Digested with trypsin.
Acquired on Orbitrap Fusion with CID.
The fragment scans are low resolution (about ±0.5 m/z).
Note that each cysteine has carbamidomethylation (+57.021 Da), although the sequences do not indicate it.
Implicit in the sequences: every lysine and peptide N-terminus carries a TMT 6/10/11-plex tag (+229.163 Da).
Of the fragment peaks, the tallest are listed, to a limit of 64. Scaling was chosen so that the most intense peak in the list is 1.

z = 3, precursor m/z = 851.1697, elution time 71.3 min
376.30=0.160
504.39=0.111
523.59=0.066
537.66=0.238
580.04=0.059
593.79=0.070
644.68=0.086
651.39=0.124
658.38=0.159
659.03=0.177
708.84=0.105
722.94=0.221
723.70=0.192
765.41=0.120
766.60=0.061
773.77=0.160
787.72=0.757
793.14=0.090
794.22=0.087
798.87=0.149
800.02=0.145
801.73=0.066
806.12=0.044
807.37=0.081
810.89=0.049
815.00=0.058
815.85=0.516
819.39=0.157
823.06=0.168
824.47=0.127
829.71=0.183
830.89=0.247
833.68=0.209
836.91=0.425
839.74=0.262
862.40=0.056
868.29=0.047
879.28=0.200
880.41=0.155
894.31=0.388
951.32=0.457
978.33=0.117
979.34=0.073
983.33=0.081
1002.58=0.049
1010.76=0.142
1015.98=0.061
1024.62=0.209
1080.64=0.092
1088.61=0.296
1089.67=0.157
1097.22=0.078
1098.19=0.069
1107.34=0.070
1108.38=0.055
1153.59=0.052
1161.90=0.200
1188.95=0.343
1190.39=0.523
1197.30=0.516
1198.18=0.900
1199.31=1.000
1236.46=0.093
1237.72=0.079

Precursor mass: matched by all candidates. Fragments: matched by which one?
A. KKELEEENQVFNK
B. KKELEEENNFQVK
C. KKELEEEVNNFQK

C = KKELEEEVNNFQK. b and y ions with a match: 11 for A, 11 for B and 19 for C.

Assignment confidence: firm, 99%
Fragment assignments: 376.30 is y1+ | 504.39 is y2+ | 537.66 is b3++ | 651.39 is y3+ | 658.38 is b5++ | 722.94 is b6++ | 765.41 is y4+ | 766.60 is y4+ 13C | 787.72 is b7++ | 836.91 is b8++ | 862.40 is y5-NH3+ | 879.28 is y5+ | 894.31 is b9++ | 951.32 is b10++ | 983.33 is y12++ | 1024.62 is b11++ | 1088.61 is b12++ | 1236.46 is y8+